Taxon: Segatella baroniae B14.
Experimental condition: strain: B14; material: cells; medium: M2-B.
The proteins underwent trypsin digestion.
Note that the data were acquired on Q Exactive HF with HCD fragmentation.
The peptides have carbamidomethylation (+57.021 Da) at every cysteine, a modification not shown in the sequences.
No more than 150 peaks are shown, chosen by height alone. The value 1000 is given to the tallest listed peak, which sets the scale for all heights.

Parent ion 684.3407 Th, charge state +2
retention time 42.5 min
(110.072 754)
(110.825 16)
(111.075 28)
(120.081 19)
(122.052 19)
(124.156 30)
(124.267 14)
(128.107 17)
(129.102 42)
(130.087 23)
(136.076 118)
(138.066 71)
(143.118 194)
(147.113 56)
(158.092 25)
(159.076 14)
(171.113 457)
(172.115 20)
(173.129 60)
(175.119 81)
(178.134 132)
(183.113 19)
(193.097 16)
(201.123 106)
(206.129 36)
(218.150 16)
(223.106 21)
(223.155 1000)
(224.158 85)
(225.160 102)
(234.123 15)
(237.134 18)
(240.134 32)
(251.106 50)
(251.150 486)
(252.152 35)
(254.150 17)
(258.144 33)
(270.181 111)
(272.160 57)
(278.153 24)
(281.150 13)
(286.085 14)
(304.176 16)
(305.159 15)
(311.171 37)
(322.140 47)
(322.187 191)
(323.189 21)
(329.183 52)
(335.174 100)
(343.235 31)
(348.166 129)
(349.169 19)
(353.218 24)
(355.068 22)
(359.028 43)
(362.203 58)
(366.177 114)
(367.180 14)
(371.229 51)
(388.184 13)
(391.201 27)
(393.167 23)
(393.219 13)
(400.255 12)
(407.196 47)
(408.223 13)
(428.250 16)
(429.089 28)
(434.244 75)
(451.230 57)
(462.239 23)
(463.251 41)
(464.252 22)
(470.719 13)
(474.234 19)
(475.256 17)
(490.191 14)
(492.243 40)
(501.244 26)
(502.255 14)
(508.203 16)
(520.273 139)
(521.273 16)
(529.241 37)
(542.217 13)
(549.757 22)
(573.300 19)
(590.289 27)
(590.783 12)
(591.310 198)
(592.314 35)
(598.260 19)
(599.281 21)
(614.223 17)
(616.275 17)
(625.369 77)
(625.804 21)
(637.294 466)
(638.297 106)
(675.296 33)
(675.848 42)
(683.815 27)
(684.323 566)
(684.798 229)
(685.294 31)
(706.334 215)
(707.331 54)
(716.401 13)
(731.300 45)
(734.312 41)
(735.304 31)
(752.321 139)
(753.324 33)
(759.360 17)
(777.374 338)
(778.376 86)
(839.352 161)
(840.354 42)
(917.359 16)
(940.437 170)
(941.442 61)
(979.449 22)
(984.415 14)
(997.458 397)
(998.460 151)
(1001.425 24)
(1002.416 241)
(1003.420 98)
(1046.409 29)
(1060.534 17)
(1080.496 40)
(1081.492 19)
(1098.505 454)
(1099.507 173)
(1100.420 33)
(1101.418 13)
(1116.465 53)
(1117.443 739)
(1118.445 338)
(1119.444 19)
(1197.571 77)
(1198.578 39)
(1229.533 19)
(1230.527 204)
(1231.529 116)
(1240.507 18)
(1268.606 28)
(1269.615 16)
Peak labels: 147.113: y1, 218.150: y2, 362.203: y4, 463.251: y5, 520.273: y6, 706.334: y8, 940.437: y10, 470.719: y10++, 997.458: y11, 1098.505: y12, 549.757: y12++, 1197.571: y13, 1268.606: y14, 171.113: b2, 270.181: b3, 371.229: b4, 428.250: b5, 591.310: b6, 777.374: b8, 129.102: y1-H2O, 130.087: y1-NH3, 201.123: y2-NH3, 979.449: y11-H2O, 1080.496: y12-H2O, 590.289: y13-H2O++, 590.783: y13-NH3++, 625.804: y14-H2O++, 353.218: b4-H2O, 573.300: b6-H2O, 759.360: b8-H2O, 143.118: a2, 343.235: a4, 400.255: a5, 240.134: VTG-H2O internal, 254.150: AVT-H2O internal, 258.144: VTG internal, 272.160: AVT internal, 322.140: TGY internal, 329.183: AVTG internal, 136.076: imm. Y, 172.115: b2 13C, 464.252: y5 13C, 521.273: y6 13C, 592.314: b6 13C, 707.331: y8 13C, 778.376: b8 13C, 941.442: y10 13C, 998.460: y11 13C, 1081.492: y12-H2O 13C, 1099.507: y12 13C, 1198.578: y13 13C, 1269.615: y14 13C
Match: VAVTGYADAGTGSAK (prob. 99%)
Chemical formula: C58H94N16O22
Precursor mass error: -4.4 ppm
Cleavages seen: 13 of 14
Taxon: Segatella baroniae
Precursor neutral mass: 1366.667 Da